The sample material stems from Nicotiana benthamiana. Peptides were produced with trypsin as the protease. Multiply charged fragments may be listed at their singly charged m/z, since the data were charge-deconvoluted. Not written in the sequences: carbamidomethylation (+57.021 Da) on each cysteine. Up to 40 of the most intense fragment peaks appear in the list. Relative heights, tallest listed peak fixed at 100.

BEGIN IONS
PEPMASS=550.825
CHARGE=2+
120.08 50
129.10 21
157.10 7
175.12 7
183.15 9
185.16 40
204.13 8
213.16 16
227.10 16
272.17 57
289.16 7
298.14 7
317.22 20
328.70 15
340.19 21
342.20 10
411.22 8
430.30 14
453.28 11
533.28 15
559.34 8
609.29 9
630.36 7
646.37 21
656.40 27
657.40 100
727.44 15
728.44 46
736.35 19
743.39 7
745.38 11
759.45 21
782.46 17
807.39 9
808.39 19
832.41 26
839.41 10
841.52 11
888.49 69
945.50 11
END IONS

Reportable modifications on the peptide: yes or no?
None.

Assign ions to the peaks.
y1 +R 175.12
y4 +NPF 533.28
y5 +I 646.37
y6 +L 759.45
y7 +E 888.49
b2 +VI 213.16
b3 +E 342.20
a2 185.16
immonium F 120.08

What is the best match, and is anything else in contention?
VIELINPFR
Match confidence: secure, 98%
Lower-ranked matches: none